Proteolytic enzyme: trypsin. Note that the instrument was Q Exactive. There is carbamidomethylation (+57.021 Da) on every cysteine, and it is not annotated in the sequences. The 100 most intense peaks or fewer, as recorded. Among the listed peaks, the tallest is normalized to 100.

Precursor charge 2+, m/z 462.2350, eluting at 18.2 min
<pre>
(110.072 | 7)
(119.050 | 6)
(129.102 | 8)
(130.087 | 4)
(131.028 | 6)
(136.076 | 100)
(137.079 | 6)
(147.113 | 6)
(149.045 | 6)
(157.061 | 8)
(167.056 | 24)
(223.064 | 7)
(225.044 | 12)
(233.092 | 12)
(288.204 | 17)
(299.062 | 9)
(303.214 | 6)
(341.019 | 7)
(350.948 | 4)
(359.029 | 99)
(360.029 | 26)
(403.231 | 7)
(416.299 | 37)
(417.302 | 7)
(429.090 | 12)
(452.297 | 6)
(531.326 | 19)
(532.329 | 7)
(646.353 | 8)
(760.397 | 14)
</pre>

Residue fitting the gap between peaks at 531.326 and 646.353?
A residue mass of 115.027, that of aspartate (D), matches the observed gap of 115.027.

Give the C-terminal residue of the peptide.
K (lysine).

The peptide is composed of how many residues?
Length: 7 residues.

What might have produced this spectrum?
YNDDIRK - very high

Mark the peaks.
* 129.102 = y1-H2O
* 130.087 = y1-NH3
* 136.076 = imm Y
* 137.079 = imm Y iso1
* 147.113 = y1
* 303.214 = y2
* 416.299 = y3
* 417.302 = y3 iso1
* 531.326 = y4
* 532.329 = y4 iso1
* 646.353 = y5
* 760.397 = y6

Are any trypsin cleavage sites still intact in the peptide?
missed=1; after R6.